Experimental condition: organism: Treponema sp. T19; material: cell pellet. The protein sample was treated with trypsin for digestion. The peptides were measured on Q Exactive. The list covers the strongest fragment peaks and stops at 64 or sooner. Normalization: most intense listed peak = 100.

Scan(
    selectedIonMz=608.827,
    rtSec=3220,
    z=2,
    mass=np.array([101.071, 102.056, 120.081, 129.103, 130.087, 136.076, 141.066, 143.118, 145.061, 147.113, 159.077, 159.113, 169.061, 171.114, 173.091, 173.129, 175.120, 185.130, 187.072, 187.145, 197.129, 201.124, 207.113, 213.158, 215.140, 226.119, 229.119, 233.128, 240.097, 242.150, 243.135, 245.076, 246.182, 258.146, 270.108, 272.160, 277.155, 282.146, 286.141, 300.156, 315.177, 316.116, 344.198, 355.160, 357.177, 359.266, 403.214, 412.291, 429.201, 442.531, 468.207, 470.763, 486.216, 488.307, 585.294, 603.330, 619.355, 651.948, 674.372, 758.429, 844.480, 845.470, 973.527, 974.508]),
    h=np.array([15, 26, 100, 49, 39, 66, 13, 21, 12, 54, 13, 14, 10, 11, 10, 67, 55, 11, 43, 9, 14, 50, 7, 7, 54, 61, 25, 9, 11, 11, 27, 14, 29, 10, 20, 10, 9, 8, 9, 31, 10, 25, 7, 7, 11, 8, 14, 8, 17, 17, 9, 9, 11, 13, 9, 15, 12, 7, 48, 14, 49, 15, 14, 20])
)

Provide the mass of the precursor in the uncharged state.
1215.639 Da, the result of (m/z minus 1.00728) times 2.

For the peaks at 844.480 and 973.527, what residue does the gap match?
Gap 129.047: glutamate (E), residue mass 129.043.

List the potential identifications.
1. GSVEGLADEIVK (99%)

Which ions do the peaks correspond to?
ion	m/z
E immonium	102.056
y1-H2O	129.103
y1-NH3	130.087
b2	145.061
y1	147.113
b3-H2O	226.119
GLA internal	242.150
y2	246.182
EGL-H2O internal	282.146
VEG internal	286.141
EGL internal	300.156
ADE internal	316.116
b4-H2O	355.160
GLAD internal	357.177
y3	359.266
LADE internal	429.201
y4	488.307
y5	603.330
y6	674.372
y8	844.480
y9	973.527

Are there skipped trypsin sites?
None were missed.

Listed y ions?
y1, y2, y3, y4, y5, y6, y8 and y9.